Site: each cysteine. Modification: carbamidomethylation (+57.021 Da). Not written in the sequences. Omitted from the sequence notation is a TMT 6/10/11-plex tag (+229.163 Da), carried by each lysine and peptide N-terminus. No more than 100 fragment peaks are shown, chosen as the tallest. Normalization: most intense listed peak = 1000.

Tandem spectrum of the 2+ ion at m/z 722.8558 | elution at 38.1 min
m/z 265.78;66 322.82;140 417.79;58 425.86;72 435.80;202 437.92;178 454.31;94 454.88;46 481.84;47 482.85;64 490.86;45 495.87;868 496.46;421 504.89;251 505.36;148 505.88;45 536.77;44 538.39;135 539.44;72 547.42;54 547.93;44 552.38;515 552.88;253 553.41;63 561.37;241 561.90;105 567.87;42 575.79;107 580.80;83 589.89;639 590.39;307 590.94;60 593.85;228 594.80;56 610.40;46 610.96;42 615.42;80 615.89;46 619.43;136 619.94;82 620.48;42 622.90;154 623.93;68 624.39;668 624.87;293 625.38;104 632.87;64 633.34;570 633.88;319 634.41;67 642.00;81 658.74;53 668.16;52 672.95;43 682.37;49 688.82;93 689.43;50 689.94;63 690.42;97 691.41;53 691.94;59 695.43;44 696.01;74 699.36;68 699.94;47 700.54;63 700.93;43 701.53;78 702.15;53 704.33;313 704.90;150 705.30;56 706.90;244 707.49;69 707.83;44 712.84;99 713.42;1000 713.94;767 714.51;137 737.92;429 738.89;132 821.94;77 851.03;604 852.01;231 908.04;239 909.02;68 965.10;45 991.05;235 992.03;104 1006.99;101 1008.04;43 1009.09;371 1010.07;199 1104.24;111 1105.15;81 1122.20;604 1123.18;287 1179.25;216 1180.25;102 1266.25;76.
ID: AHGQDLGTLGSC
Estimated probability: 0.98
PTMs: only the fixed ones | Chemical formula: C56[13C]4H98N17[15N]O21S | Cleavages seen: 9 of 11 | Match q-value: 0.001 | Species: Homo sapiens | Precursor neutral mass: 1443.697 Da | Residues whose order the peaks leave open: A1-H2, G3-Q4
What each peak is:
y2 265.78
y3 322.82
y4-H2O 417.79
y4 435.80
b2 437.92
b8++ 504.89
y5 536.77
y6-H2O 575.79
b10++ 589.89
y6 593.85
y6 isotope 594.80
b4 622.90
b4 isotope 623.93
y7 706.90
prec-H2O++ 713.42
b5 737.92
b5 isotope 738.89
y8 821.94
b6 851.03
b6 isotope 852.01
b7 908.04
b7 isotope 909.02
b8-H2O 991.05
b8-H2O isotope 992.03
y10 1006.99
y10 isotope 1008.04
b8 1009.09
b8 isotope 1010.07
b9-H2O 1104.24
b9-H2O isotope 1105.15
b9 1122.20
b9 isotope 1123.18
b10 1179.25
b10 isotope 1180.25
b11 1266.25

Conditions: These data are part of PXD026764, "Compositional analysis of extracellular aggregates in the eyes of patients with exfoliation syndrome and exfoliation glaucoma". Biological source: Homo sapiens. Lens capsule and aqueous humor from cataract surgery patients with exfoliation syndrome or exfoliation glaucoma were compared with cataract controls using TMT proteomics. The aim was to define the composition of exfoliation material and find biomarkers. Sample details: material: lens capsule; fraction: 17% acetonitrile elution step. The digesting enzyme was trypsin. These are CID spectra acquired on Orbitrap Fusion. Fragment masses are of low resolution, good to about 0.5 m/z.